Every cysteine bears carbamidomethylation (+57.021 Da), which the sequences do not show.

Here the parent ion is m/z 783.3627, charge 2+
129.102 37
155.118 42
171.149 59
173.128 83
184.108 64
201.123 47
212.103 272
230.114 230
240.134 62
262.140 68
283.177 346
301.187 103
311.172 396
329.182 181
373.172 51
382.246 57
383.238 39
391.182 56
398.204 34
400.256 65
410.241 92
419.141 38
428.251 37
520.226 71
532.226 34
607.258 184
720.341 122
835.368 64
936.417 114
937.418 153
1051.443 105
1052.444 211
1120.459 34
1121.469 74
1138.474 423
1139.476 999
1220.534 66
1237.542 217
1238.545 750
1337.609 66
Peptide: AGTVVSDTDLSEEDK
Conf.: 0.99
Mass error: +0.3 ppm
Intensity explained: 50%
Annotated peaks: 129.102 (y1-H2O+), 173.128 (int(TV-CO)), 201.123 (int(TV)), 212.103 (b3-H2O+), 230.114 (b3+), 262.140 (y2+), 301.187 (a4+), 311.172 (b4-H2O+), 329.182 (b4+), 373.172 (y3-H2O+), 391.182 (y3+), 400.256 (a5+), 410.241 (b5-H2O+), 419.141 (int(SDTD)), 428.251 (b5+), 520.226 (y4+), 607.258 (y5+), 720.341 (y6+), 835.368 (y7+), 936.417 (y8+), 1051.443 (y9+), 1120.459 (y10-H2O+), 1138.474 (y10+), 1237.542 (y11+)

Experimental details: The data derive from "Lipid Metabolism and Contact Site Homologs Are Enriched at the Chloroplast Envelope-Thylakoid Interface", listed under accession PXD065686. Sample species: Lathyrus oleraceus. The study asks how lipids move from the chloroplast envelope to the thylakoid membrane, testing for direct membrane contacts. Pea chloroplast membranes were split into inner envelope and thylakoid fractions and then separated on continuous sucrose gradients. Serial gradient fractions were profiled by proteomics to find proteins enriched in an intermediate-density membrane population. The protease here was trypsin. These spectra were measured on Orbitrap Eclipse.